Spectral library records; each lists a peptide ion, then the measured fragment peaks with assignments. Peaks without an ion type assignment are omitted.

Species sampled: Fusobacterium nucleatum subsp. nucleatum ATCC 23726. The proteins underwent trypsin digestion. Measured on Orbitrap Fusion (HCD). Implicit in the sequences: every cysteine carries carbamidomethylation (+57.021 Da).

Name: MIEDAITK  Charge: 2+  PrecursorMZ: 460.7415
(102.055,7%) "imm E"
(104.053,38%) "imm M"
(129.102,32%) "y1-H2O"
(130.087,13%) "y1-NH3"
(147.113,23%) "y1"
(217.137,100%) "a2"
(230.151,9%) "y2-H2O"
(245.133,6%) "b2"
(248.161,45%) "y2"
(298.104,10%) "int. EDA-H2O"
(316.115,36%) "int. EDA"
(358.162,10%) "int. IED"
(361.246,9%) "y3"
(401.204,10%) "int. DAIT"
(429.199,16%) "int. IEDA"
(432.283,13%) "y4"
(547.310,9%) "y5"
(658.343,6%) "y6-H2O"
(676.353,24%) "y6"
(789.437,9%) "y7"
Confidence: 0.99

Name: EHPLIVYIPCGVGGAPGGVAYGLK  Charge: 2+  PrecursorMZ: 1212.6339
(183.150,22%) "int. PL-CO"
(185.166,9%) "int. IV-CO"
(211.145,46%) "int. PL"
(213.161,14%) "int. IV"
(228.135,9%) "int. GVA"
(249.099,39%) "b2-H2O"
(267.110,62%) "b2"
(311.173,11%) "int. PGGV"
(317.220,11%) "y3"
(324.230,49%) "int. PLI"
(346.152,11%) "b3-H2O"
(364.163,17%) "b3"
(382.210,13%) "int. PGGVA"
(423.299,29%) "int. PLIV"
(449.252,17%) "a4"
(459.237,19%) "b4-H2O"
(477.248,38%) "b4"
(480.284,23%) "y4"
(551.322,21%) "y5"
(562.336,12%) "a5"
(572.322,20%) "b5-H2O"
(586.363,29%) "int. PLIVY"
(590.332,40%) "b5"
(671.391,17%) "b6-H2O"
(689.401,37%) "b6"
(824.469,11%) "a7"
(834.455,9%) "b7-H2O"
(852.465,32%) "b7"
(861.486,100%) "y9"
(965.546,16%) "b8"
(989.542,11%) "y11"
(1046.566,28%) "y12"
(1202.653,12%) "y14"
(1459.740,84%) "y16"
Confidence: 0.90

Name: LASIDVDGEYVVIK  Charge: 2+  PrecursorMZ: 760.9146
(129.102,29%) "y1-H2O"
(130.086,16%) "y1-NH3"
(136.076,100%) "imm Y"
(147.113,35%) "y1"
(157.134,33%) "a2"
(185.129,43%) "b2"
(254.151,45%) "b3-H2O"
(260.198,22%) "y2"
(272.161,32%) "b3"
(302.099,14%) "int. DGE"
(316.151,29%) "int. SID"
(341.255,11%) "y3-H2O"
(359.266,19%) "y3"
(449.204,11%) "int. GEYV"
(458.335,12%) "y4"
(465.163,15%) "int. DGEY"
(807.463,21%) "y7"
(922.486,23%) "y8"
(1021.557,16%) "y9"
(1136.586,34%) "y10"
Confidence: 0.99